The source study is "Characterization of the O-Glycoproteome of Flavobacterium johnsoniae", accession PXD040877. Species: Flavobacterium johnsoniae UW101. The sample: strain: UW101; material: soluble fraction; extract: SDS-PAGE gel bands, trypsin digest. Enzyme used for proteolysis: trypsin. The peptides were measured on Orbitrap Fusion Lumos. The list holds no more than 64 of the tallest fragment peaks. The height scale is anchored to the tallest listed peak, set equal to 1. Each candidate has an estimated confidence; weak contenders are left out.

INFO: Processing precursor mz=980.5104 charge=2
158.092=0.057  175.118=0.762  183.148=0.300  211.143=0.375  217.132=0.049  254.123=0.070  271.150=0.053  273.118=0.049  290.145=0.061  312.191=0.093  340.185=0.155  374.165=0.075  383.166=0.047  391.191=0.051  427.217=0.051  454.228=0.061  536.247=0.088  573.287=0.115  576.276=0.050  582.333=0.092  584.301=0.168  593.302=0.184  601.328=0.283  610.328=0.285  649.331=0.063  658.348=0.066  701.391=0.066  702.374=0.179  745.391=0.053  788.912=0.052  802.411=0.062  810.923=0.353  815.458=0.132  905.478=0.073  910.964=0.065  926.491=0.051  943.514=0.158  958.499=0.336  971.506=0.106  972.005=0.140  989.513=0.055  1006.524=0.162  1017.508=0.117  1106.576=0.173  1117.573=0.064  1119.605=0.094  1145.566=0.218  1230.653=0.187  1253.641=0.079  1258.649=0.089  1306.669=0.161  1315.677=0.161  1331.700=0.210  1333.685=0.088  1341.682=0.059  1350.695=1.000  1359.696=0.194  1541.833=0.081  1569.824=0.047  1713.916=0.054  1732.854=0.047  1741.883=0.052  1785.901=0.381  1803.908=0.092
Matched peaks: y(11) 1350.70, y(1) 175.12, b(15) 1785.90, b(2) 211.14, y(13)(2+) 810.92, a(2) 183.15, b(5) 610.33, y(5) 601.33, b(9) 1145.57, a(11) 1331.70, b(11) 1359.70, a(10) 1230.65, b(5)-NH3 593.30, y(6) 702.37, y(9) 1106.58, y(5)-NH3 584.30, y(8) 943.51, b(3) 340.19, precursor-NH3(2+) 972.01, y(7) 815.46, b(8) 1017.51, b(9)(2+) 573.29, precursor-H2O(2+) 971.51, a(3) 312.19, a(5) 582.33, b(10) 1258.65, internal PFYQ 536.25, a(13) 1541.83, y(10) 1253.64, y(3)-NH3 374.17, y(15)(2+) 910.96, a(9) 1117.57, internal PFYQI 649.33, y(13)-NH3(2+) 802.41, b(4) 454.23, y(2) 290.15, b(11)-H2O 1341.68, y(1)-NH3 158.09, a(8) 989.51, internal NR 271.15, y(12)-NH3(2+) 745.39, y(3) 391.19, y(8)-NH3 926.49, internal PLTD 427.22, y(2)-NH3 273.12, b(13) 1569.82, y(14)-NH3 1732.85
Plausible peptides:
  (+26)-IAENRPFYQITPLTDR [90%]
PTMs: an acetaldehyde adduct on the N-terminus
Precursor error: -7.7 ppm
Matched intensity: 82%
Cleavages seen: 14 of 15
Source protein: NADH-quinone oxidoreductase subunit D (nuoD, A5FKI7)
Residues: 71-86
Measured neutral mass: 1959.006 Da
Residues whose order the peaks leave open: P12-L13